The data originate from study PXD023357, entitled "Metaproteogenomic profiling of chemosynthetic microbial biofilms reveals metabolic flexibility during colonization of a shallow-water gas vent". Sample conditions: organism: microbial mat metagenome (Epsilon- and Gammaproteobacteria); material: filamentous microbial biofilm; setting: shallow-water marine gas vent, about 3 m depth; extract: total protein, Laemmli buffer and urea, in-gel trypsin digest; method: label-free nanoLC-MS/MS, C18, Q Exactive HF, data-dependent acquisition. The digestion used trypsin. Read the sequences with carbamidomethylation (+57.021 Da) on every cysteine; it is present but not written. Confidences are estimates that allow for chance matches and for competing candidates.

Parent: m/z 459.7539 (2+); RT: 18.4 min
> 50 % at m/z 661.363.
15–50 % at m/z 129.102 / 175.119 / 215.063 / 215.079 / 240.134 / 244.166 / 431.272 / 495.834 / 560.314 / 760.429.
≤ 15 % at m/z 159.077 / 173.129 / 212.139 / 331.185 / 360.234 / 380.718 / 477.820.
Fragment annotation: [(175.119, "y1"), (360.234, "y3"), (431.272, "y4"), (560.314, "y5"), (661.363, "y6"), (331.185, "y6^2+"), (760.429, "y7"), (380.718, "y7^2+"), (159.077, "b2"), (240.134, "b3-18")]
Candidates, best first:
1) GTVTEAGKR - 99%
Modifications: none; Mass error: +0.2 ppm; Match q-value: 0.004; Precursor neutral mass: 917.493 Da